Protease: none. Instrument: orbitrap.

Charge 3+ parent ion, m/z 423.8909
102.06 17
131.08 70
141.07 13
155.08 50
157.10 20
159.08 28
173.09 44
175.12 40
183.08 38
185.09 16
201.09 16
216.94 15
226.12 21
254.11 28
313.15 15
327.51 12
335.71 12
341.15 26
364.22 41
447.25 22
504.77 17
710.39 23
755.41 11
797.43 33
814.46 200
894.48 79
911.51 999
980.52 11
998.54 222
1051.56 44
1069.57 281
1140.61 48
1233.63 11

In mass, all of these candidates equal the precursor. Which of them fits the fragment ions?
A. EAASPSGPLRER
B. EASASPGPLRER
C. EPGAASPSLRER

EAASPSGPLRER, candidate A.

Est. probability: 0.99
Labelled peaks:
m/z 175.12: y1 +R
m/z 335.71: y5^2
m/z 364.22: y6^2 +G
m/z 814.46: y7 +S
m/z 911.51: y8 +P
m/z 998.54: y9 +S
m/z 1069.57: y10 +A
m/z 1140.61: y11 +A
m/z 201.09: b2 +EA
m/z 710.39: y6-17
m/z 797.43: y7-17
m/z 894.48: y8-17
m/z 447.25: y8-18^2
m/z 1051.56: y10-18
m/z 183.08: b2-18
m/z 254.11: b3-18
m/z 341.15: b4-18
m/z 102.06: a1
m/z 173.09: a2
m/z 131.08: int AS-28
m/z 141.07: int AS-18
m/z 155.08: int GP
m/z 157.10: int SP-28
m/z 159.08: int AS
m/z 185.09: int SP